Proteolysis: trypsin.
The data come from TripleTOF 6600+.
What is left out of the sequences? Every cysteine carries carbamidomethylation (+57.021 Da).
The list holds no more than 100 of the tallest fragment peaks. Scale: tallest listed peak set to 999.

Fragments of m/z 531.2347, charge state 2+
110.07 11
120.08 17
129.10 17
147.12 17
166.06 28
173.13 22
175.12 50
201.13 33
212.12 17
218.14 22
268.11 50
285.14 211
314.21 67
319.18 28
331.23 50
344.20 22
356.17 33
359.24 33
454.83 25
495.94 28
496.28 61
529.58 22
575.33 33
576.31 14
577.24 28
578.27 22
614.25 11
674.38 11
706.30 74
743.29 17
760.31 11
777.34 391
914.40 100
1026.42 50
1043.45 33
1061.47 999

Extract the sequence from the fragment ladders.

Precursor neutral mass is 1060.455 Da (m/z 531.2347, charge state 2+).

The y-ion series, read from the C-terminus, with a start of 19.018 (water plus a proton):
y1 175.12: +156.10 = R
y3 319.18: +144.06 = possibly G + S (order not shown)
y? 706.30: +387.12 = an open gap
y? 777.34: +71.04 = A
y? 914.40: +137.06 = H
Between the last y ion and the whole peptide (MH+): 147.06 = F

Beginning at a proton (1.007), read the b ions from the N-terminus:
b2 285.14: +284.13 = possibly F + H (order not shown)
b3 356.17: +71.03 = A
b? 743.29: +387.12 = an open gap
Interval from the last b ion to the full peptide (MH+ less H2O): 300.16 = an open gap

So far the sequence reads FHA<gap 387.12><gap 144.06>R, with masses in place of the unread parts.

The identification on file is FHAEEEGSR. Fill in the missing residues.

387.12 = EEE (calculated 387.128)
144.06 = GS (calculated 144.053)
Whole peptide: calculated 1060.457 Da, measured 1060.455.

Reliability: firm
What each peak is: precursor at 1061.47, y7 at 777.34, b2 at 285.14, y8 at 914.40, y6 at 706.30, y1 at 175.12, b3 at 356.17, y3 at 319.18, b6 at 743.29, immonium H at 110.07, y7-NH3 at 760.31